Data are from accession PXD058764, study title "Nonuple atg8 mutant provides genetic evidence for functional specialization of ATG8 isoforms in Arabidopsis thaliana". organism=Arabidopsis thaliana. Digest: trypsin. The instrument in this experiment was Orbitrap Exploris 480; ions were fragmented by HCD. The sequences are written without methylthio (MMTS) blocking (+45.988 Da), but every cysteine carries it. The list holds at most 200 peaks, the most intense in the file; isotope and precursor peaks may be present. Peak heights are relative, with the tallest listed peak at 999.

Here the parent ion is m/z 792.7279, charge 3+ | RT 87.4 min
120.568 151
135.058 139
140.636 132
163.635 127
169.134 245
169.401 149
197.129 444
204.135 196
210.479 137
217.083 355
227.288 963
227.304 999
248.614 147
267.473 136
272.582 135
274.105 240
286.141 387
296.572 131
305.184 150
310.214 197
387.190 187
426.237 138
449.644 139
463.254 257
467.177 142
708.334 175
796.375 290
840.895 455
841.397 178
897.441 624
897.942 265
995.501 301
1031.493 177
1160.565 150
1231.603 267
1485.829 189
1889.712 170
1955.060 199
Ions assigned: 204.135 [y2], 305.184 [y3], 463.254 [y5], 796.375 [y8], 1160.565 [y11], 1231.603 [y12], 840.895 [y17^2], 897.441 [y18^2], 995.501 [y20^2], 286.141 [b3], 387.190 [b4], 274.105 [internal GDT], 310.214 [internal PVI], 841.397 [y17^2 isotope], 897.942 [y18^2 isotope]
Candidate: IGDTPVIGAGTYANHLCAISATGK
Estimated probability: 90%
Molecular formula: C102H166N28O33S2
Intensity explained: 42%
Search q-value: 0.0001
Measured neutral mass: 2375.162 Da
Residues whose order the peaks leave open: I1-D3, P5-V6, G8-Y12, N14-L16, C17-I19, S20-A21, G23-K24